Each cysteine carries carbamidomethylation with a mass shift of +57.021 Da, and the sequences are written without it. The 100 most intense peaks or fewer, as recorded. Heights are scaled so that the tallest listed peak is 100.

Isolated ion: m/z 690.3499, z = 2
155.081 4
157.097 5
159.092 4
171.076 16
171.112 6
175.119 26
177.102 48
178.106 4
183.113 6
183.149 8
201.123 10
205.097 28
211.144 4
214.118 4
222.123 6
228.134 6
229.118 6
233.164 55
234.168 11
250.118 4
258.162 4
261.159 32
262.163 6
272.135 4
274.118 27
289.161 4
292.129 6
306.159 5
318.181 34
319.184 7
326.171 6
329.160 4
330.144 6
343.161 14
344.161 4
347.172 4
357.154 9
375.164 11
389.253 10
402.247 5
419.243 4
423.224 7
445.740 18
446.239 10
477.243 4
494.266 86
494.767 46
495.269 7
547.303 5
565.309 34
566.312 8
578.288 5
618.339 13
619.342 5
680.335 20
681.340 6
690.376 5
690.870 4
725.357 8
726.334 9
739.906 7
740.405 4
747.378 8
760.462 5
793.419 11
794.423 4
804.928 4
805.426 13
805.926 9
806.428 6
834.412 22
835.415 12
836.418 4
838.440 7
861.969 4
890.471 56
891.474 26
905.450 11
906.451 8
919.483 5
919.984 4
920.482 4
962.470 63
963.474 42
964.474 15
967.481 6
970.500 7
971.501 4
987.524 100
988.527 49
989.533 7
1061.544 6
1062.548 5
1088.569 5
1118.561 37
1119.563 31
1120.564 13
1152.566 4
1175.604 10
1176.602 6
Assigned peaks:
y1 175.12
y2 289.16
y3 402.25
y4 565.31
y5 680.34
y6 793.42
y7 890.47
y7(2+) 445.74
y8 987.52
y8(2+) 494.27
y9 1088.57
y10 1175.60
b2 205.10
b3 292.13
y2-NH3 272.14
y8-NH3 970.50
b3-H2O 274.12
b4-H2O 375.16
a2 177.10
internal PI-CO 183.15
internal ID-CO 201.12
internal PI 211.14
internal IN 228.13
internal ID 229.12
internal PID 326.17
internal PPID 423.22
a2 isotope 178.11
y7(2+) isotope 446.24
y8(2+) isotope 494.77
y8(2+) 2nd isotope 495.27
y4 isotope 566.31
y5 isotope 681.34
y6 isotope 794.42
y7 isotope 891.47
y8-NH3 isotope 971.50
y8 isotope 988.53
y8 2nd isotope 989.53
y10 isotope 1176.60
Best match: GFSTPPIDYINR (very high, 99%)
Modified residues: none | Theoretical neutral mass: 1378.6881 Da | Precursor error: -2.1 ppm | Explained intensity: 52% | Cleavages seen: 10 of 11 | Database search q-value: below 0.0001 | Organism: Ruegeria pomeroyi | Precursor neutral mass: 1378.685 Da
Probably co-isolated: FLGVGASEAQIMR/2 at m/z 689.86, with b2 261.16, y2 306.16, b3 318.18, y3 419.24, y4 547.30, y5 618.34, y6 747.38, y7 834.41, y8 905.45, y9 962.47, y10 1061.54, y11 1118.56

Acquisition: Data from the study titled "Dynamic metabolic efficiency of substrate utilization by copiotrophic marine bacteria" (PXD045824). Organisms in this study: Alteromonas macleodii and Ruegeria pomeroyi DSS-3. Sample conditions: strain: DSS-3; material: cells; medium: glucose + acetate. Protein cleavage by trypsin. Instrument of acquisition: Orbitrap Fusion.